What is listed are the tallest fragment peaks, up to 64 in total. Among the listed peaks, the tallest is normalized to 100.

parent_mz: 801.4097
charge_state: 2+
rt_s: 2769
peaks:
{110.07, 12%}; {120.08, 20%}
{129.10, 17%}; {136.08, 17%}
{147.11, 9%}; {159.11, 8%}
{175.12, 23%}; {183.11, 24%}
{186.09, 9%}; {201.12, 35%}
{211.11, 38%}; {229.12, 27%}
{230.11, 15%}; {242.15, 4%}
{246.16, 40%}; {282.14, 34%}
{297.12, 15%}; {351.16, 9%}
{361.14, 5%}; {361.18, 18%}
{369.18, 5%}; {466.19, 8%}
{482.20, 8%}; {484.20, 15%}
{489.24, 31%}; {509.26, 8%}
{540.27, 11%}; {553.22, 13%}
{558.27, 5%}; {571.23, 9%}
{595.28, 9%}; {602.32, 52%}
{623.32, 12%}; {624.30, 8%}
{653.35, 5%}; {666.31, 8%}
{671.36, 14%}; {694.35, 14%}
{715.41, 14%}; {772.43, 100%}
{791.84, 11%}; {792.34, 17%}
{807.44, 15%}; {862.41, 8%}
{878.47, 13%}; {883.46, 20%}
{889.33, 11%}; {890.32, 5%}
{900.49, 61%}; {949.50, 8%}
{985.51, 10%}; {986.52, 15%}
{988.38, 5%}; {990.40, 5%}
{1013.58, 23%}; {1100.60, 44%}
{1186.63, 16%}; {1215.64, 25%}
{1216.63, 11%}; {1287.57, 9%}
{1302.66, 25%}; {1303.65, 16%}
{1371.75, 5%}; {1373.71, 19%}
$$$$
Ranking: {"(+42.01)-SVASDSLQGLLQDAR": 0.99}
Modifications: acetylation on the N-terminus
Elemental formula: C66H112N20O26
Calculated monoisotopic mass: 1600.8057 Da
Precursor error: -0.5 ppm
Matched intensity: 58%
Backbone bonds with an ion: 12 of 14
Protein: ATP-dependent RNA helicase homolog DQX1 (DQX1, Q8TE96)
Residues: 176-190
Precursor neutral mass: 1600.805 Da
Residues the ladder does not order: S1-V2, S4-D5
Peak assignments:
- 175.12: y1
- 186.09: internal QG
- 201.12: a2
- 211.11: b2-H2O
- 229.12: b2
- 242.15: internal LQ
- 246.16: y2
- 282.14: b3-H2O
- 361.14: internal ASDS
- 361.18: y3
- 369.18: b4-H2O
- 484.20: b5-H2O
- 489.24: y4
- 571.23: b6-H2O
- 602.32: y5
- 715.41: y6
- 772.43: y7
- 883.46: y8-NH3
- 900.49: y8
- 1013.58: y9
- 1100.60: y10
- 1302.66: y12
- 1373.71: y13

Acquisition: The sample was taken from Homo sapiens. The peptides result from digestion with trypsin. Fragmentation type: HCD.